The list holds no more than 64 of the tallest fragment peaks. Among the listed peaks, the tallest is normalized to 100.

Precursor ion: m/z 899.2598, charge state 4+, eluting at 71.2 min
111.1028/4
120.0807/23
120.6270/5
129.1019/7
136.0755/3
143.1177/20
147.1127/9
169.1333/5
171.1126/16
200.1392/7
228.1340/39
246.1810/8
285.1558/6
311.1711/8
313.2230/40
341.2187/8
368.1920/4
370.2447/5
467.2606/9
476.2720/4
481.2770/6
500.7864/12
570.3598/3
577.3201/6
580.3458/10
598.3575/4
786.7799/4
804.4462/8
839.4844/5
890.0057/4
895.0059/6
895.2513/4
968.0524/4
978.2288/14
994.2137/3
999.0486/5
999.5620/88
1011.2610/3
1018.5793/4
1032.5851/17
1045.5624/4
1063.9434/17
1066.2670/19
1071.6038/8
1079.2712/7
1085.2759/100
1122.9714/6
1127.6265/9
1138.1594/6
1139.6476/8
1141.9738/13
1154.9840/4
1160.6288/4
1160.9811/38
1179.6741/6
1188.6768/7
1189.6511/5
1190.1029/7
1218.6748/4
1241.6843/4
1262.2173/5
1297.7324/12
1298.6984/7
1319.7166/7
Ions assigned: 147.1127 -> y1; 246.1810 -> y2; 476.2720 -> y4; 577.3201 -> y5; 804.4462 -> y7; 500.7864 -> y9^2; 1071.6038 -> y10; 1218.6748 -> y11; 1319.7166 -> y12; 999.5620 -> y28^3; 1032.5851 -> y29^3; 1066.2670 -> y30^3; 1085.2759 -> y31^3; 1122.9714 -> y32^3; 1141.9738 -> y33^3; 1160.9811 -> y34^3; 171.1126 -> b2; 228.1340 -> b3; 341.2187 -> b4; 598.3575 -> b7; 1138.1594 -> b23^2; 1188.6768 -> b24^2; 1262.2173 -> b25^2; 1297.7324 -> b26^2; 129.1019 -> y1-H2O; 481.2770 -> b6-H2O; 580.3458 -> b7-H2O; 1179.6741 -> b24-H2O^2; 143.1177 -> a2; 200.1392 -> a3; 313.2230 -> a4; 570.3598 -> a7; 895.0059 -> precursor-NH3^4; 285.1558 -> int(GGIG); 311.1711 -> int(PVN); 120.0807 -> imm(F); 895.2513 -> precursor-NH3^4 M+1
Candidates, best first:
#1 IGGIGTVPVGRVETGILRPGM(+15.99)VVTFAPVNITTEVK | 0.90
Mods: oxidation on M21; Elemental formula: C161H273N43O47S; Calculated mass: 3593.0015 Da; Bonds covered: 16 of 34

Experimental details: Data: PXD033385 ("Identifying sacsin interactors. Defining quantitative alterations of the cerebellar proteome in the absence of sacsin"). Organisms in this study: Homo sapiens and Mus musculus. The sample: strain: C57BL/6; material: cerebellum; genotype: Sacs knockout; extract: whole tissue lysate (8 M urea); method: Orbitrap Exploris 480. Digested with trypsin. Frag. method: HCD.